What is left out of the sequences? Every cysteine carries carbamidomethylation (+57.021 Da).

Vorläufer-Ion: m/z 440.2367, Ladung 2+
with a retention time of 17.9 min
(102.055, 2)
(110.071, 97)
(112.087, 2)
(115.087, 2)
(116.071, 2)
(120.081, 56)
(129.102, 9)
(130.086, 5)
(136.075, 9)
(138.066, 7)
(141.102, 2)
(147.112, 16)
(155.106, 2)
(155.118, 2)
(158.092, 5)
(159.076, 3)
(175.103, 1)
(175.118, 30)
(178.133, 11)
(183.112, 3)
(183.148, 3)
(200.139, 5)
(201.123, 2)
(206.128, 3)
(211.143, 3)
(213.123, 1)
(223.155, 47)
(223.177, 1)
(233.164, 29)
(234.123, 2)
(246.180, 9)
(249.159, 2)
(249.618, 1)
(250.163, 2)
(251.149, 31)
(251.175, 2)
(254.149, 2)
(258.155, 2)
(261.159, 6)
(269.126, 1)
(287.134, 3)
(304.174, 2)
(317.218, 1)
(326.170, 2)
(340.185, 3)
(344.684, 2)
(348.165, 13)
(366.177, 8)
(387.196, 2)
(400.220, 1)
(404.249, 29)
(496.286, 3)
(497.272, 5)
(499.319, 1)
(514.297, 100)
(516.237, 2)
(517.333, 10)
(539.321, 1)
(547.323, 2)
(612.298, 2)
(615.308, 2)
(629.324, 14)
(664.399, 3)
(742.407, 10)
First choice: HLDPLER
Confidence: near certain, 99%
Modifications: none; Calculated mass: 878.4610 Da; Precursor mass error: -2.5 ppm; Taxon: Salmo salar; Residues the ladder does not order: P4-E6
Assignments: 175.118 -> y1, 514.297 -> y4, 629.324 -> y5, 742.407 -> y6, 251.149 -> b2, 366.177 -> b3, 158.092 -> y1-NH3, 287.134 -> y2-NH3, 400.220 -> y3-NH3, 496.286 -> y4-H2O, 497.272 -> y4-NH3, 612.298 -> y5-NH3, 348.165 -> b3-H2O, 223.155 -> a2, 183.148 -> internal PL-CO, 211.143 -> internal PL, 326.170 -> internal LDP, 340.185 -> internal PLE, 102.055 -> imm. E, 110.071 -> imm. H, 112.087 -> imm. R-NH3

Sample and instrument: The sample under study is from Salmo salar. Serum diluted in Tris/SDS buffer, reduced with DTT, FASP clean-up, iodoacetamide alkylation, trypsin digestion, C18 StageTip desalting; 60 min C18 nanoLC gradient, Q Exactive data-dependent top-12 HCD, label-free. Experimental condition: material: blood serum. Enzyme: trypsin. Fragmentation by HCD; spectra measured on Q Exactive.